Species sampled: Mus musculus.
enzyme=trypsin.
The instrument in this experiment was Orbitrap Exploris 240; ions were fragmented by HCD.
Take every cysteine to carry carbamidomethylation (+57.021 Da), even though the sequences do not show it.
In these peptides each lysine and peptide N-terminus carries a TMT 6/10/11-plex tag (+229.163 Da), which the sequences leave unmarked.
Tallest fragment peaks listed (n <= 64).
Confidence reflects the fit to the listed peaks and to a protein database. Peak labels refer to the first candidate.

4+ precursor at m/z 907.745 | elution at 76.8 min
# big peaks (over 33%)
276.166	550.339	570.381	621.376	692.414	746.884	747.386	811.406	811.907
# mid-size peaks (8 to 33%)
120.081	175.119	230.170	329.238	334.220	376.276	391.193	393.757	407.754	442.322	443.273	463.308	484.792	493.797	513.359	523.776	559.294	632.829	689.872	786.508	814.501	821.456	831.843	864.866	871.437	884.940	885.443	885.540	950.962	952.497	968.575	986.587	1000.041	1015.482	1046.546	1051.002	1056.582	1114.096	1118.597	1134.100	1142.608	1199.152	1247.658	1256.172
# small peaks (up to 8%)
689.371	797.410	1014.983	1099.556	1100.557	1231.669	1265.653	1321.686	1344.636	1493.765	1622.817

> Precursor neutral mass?
Subtract 1.00728 from the m/z and multiply the result by 4: 3626.951 Da.

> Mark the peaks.
120.081	immonium F
175.119	y1
230.170	whole tag
276.166	y2
329.238	b1
391.193	y3
442.322	b2
513.359	b3
570.381	b4
786.508	a6
797.410	y29++++
814.501	b6
885.540	b7
968.575	b8-H2O
986.587	b8
1000.041	y17++
1056.582	y18++
1114.096	y19++
1134.100	y20-NH3++
1142.608	y20++
1199.152	y21++
1231.669	b10
1247.658	y22-NH3++
1256.172	y22++
1321.686	y23++

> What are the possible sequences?
VLAGPFATMNLGDLGAEVIKVERPGAGDDTR (almost certain, 99%)
Likely interfering peptide: VRGPEYDAFLDEFMEAASSK, charge 3, m/z 907.46; its peaks: y1 376.276, y2 463.308, y3 550.339, y4 621.376, y5 692.414, y6 821.456, y7 952.497, b7 1046.546